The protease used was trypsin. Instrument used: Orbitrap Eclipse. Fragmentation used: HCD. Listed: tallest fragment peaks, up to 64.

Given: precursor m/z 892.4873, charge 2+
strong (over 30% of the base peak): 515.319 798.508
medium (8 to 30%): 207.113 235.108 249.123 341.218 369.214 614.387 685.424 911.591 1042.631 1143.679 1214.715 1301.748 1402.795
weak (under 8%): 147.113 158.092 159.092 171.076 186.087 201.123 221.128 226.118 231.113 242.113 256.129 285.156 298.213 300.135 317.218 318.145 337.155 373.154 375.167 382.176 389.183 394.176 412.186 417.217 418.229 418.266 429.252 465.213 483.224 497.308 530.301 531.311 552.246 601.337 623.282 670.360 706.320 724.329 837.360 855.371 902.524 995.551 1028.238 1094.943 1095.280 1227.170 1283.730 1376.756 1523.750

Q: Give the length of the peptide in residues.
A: Peptide length = 17 residues.

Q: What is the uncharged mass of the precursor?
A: First m/z − 1.00728, then × 2: 1782.960 Da.

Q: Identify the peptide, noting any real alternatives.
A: AYFTSATMIIAVPTGIK [secure, 99%]

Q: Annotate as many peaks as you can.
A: y1 = 147.113, a2 = 207.113, internal FT-28 = 221.128, internal FT-18 = 231.113, b2 = 235.108, internal FT = 249.123, internal PTG = 256.129, internal IIA = 298.213, y3 = 317.218, internal AVPT = 369.214, b3 = 382.176, internal YFT-18 = 394.176, internal YFT = 412.186, internal ATMI = 417.217, y4 = 418.266, internal MIIA = 429.252, b4-18 = 465.213, b4 = 483.224, y5-18 = 497.308, y5 = 515.319, b5-18 = 552.246, y6 = 614.387, b6-18 = 623.282, y7 = 685.424, b7-18 = 724.329, y8 = 798.508, b8-18 = 855.371, y9 = 911.591, y10 = 1042.631, y11 = 1143.679, y12 = 1214.715, y13-18 = 1283.730, y13 = 1301.748, y14 = 1402.795

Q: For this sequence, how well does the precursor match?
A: That is an error of +0.6 ppm, since the calculated m/z is 892.4868.